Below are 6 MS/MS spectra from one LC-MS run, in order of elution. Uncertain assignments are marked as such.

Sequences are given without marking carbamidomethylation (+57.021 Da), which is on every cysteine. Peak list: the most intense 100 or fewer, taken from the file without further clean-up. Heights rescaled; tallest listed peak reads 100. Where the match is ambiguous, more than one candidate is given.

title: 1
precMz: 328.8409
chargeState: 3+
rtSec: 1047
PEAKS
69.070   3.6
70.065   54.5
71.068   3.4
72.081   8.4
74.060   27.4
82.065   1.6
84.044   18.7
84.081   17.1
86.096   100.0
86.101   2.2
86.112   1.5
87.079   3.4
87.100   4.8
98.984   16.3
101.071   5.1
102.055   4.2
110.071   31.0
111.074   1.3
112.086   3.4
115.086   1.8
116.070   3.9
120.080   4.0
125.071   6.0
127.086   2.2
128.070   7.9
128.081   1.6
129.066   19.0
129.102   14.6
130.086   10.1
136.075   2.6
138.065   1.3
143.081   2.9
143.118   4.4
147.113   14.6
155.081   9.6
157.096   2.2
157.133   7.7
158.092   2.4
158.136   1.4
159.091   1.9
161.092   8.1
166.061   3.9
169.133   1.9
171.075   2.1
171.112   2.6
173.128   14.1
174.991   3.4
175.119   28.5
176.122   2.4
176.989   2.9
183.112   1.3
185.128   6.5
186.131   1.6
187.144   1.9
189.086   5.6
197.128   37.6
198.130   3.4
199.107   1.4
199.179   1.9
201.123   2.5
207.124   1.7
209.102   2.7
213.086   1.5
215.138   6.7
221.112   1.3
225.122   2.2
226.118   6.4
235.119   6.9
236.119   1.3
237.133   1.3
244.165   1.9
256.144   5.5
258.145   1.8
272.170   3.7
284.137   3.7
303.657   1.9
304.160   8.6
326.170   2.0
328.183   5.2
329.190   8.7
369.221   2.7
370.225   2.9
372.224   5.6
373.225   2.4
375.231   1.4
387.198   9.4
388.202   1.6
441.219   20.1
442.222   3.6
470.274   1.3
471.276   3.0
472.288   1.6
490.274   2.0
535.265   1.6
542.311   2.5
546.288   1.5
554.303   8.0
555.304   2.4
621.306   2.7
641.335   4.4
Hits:
1) EITSLHER, probability 0.80
Explained peaks: immonium T = 74.060 | immonium E-18 = 84.044 | immonium L/I = 86.096 | a1 = 102.055 | immonium H = 110.071 | immonium H 13C = 111.074 | immonium R-17 = 112.086 | y1-17 = 158.092 | y1 = 175.119 | y1 13C = 176.122 | a2 = 215.138 | y3^2+ = 221.112 | b2-18 = 225.122 | y2 = 304.160 | b3-18 = 326.170 | y3 = 441.219 | y3 13C = 442.222 | y4 = 554.303 | y4 13C = 555.304 | y5 = 641.335

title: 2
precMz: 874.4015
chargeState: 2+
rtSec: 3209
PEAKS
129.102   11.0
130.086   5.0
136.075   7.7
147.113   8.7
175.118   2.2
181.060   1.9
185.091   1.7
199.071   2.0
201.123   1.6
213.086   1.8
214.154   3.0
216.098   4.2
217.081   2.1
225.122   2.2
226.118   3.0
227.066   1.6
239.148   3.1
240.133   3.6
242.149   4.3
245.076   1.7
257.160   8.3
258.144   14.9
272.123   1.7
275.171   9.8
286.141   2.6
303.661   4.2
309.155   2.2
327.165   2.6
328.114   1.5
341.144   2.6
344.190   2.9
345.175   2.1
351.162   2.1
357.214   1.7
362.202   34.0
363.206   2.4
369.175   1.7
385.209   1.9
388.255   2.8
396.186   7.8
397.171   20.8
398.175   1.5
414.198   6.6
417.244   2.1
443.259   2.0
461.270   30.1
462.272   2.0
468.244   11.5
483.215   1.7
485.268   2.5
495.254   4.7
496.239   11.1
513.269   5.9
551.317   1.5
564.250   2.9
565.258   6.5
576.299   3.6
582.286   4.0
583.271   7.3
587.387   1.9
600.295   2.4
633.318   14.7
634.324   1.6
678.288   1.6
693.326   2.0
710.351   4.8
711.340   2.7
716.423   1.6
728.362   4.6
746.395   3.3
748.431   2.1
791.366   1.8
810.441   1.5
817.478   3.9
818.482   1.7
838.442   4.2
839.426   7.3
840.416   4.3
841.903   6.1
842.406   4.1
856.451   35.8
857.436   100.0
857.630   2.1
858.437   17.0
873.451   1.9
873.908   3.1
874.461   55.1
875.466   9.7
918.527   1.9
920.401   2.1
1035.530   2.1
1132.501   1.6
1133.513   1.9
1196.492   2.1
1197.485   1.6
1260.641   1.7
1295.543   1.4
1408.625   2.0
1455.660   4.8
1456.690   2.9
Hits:
1) ERYDNLEM(ox)EYLQK via the M+1 peak, probability 0.99
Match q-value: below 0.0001; Order not shown by the fragments: E1-D4, M8-E9
Explained peaks: y1-18 = 129.102 | y1-17 = 130.086 | immonium Y = 136.075 | y1 = 147.113 | y2-18 = 257.160 | y2-17 = 258.144 | y2 = 275.171 | y3 = 388.255 | b6^2+ = 396.186 | y6^2+ = 414.198 | y4 = 551.317 | b4 = 564.250 | b4 13C = 565.258 | y9-18^2+ = 583.271 | b5 = 678.288 | b6 = 791.366 | precursor-64^2+ = 841.903 | precursor-64^2+ 13C = 842.406 | b7 = 920.401 | b9 = 1196.492 | b9 13C = 1197.485 | b10-64 = 1295.543 | b11-64 = 1408.625

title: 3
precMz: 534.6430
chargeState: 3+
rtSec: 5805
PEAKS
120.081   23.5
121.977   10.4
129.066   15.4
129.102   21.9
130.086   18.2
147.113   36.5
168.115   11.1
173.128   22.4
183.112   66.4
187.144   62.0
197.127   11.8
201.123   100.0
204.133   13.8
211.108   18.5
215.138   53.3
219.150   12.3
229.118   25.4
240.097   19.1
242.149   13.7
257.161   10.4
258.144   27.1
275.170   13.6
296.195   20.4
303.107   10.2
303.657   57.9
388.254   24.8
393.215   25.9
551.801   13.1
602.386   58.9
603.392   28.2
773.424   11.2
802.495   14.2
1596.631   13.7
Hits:
1) EVVTLEQTVTLLQK via the M+1 peak, probability 0.90
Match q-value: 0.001; Order not shown by the fragments: E1-V2, V3-Q7, T8-V9, T10-L11
Explained peaks: y1-18 = 129.102 | y1-17 = 130.086 | y1 = 147.113 | a2 = 201.123 | b2-18 = 211.108 | b2 = 229.118 | y2-18 = 257.161 | y2-17 = 258.144 | y2 = 275.170 | y3 = 388.254 | y5 = 602.386 | y5 13C = 603.392 | y7 = 802.495

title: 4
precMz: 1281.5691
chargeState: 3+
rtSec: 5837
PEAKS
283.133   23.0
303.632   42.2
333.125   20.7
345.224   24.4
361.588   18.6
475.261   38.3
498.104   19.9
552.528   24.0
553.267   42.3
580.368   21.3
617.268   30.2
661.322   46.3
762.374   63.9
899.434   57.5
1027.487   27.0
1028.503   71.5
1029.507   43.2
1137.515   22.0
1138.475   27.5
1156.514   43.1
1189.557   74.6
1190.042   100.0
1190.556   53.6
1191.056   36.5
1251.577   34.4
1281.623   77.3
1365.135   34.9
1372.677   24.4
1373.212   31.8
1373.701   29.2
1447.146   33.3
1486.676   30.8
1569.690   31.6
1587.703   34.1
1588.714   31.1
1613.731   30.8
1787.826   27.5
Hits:
1) AM(ox)NGNLSNMYEVLN(deam)NNEESLTCGIEQHTGENVSR via the M+1 peak, probability 0.50
2) AM(ox)NGNLSNMYEVLNNN(deam)EESLTCGIEQHTGENVSR via the M+1 peak, probability 0.15
3) AM(ox)NGNLSNMYEVLNN(deam)NEESLTCGIEQHTGENVSR via the M+1 peak, probability 0.15
4) AM(ox)NGNLSNMYEVLNNNEESLTCGIEQHTGENVSR via the M+2 peak, probability 0.10
A deamidated peptide is hard to tell from a heavier isotope of the unmodified one.
Explained peaks (top candidate): b3 = 333.125 | y4 = 475.261 | b6 = 617.268 | y6 = 661.322 | y7 = 762.374 | y8 = 899.434 | y9 = 1027.487 | y20^2+ = 1137.515 | y10 = 1156.514 | y22^2+ = 1251.577 | y25^2+ = 1447.146 | y13 = 1486.676 | y27^2+ = 1569.690 | y14 = 1587.703 | y14 13C = 1588.714 | y16 = 1787.826

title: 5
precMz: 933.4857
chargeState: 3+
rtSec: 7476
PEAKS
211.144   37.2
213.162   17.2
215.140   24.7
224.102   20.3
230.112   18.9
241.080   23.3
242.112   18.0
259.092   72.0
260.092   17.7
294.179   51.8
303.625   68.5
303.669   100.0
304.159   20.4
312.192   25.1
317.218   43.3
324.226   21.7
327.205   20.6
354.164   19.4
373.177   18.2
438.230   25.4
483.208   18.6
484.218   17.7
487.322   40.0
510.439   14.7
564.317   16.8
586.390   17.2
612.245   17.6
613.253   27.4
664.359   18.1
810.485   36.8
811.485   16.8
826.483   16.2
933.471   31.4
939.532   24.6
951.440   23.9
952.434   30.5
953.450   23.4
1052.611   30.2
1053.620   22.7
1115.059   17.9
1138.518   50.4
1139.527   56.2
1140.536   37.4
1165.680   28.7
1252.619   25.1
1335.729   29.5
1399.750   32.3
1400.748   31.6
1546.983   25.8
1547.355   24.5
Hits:
1) GSPITLSIGDGANDVSM(ox)ILESHVGIGIK via the M+2 peak, probability 0.65
2) GSPITLSIGDGAN(deam)DVSM(ox)ILESHVGIGIK via the M+1 peak, probability 0.20
A deamidated peptide is hard to tell from a heavier isotope of the unmodified one.
Explained peaks (top candidate): b3-18 = 224.102 | b3 = 242.112 | internal PIT-18 = 294.179 | internal PIT = 312.192 | y3 = 317.218 | internal VGIG = 327.205 | b5-18 = 438.230 | y5 = 487.322 | y6 = 586.390 | y8 = 810.485 | y8 13C = 811.485 | b9 = 826.483 | y9 = 939.532 | y10 = 1052.611 | y10 13C = 1053.620 | y11 = 1165.680 | y13 = 1399.750 | y13 13C = 1400.748

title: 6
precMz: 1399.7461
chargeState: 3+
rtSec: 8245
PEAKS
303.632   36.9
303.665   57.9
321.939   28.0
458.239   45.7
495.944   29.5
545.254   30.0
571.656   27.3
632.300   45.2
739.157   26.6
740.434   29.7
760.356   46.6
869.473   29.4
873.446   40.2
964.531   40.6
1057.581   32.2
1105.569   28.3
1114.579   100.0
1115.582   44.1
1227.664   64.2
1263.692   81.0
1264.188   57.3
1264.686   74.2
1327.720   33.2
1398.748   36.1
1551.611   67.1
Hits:
1) NLAVEQLTLSEEFPVPPAVLQQTFFAVIGALLQSSGPER via the M+1 peak, probability 0.60
Explained peaks: y4 = 458.239 | y6 = 632.300 | y7 = 760.356 | b8 = 869.473 | y8 = 873.446 | b9-18 = 964.531 | y10 = 1057.581 | y11 = 1114.579 | y11 13C = 1115.582 | y12 = 1227.664 | y24^2+ = 1263.692 | y24^2+ 13C = 1264.188 | y24^2+ 13C2 = 1264.686

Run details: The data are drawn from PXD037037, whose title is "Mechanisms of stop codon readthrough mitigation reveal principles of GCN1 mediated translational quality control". Species listed for the study: Caenorhabditis elegans and Homo sapiens. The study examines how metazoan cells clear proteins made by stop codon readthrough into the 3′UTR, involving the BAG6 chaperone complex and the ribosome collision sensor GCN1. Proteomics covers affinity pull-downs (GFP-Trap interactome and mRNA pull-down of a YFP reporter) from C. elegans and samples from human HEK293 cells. Protein cleavage by trypsin. The peptide ions were fragmented by HCD; the mass spectrometer was Q Exactive HF.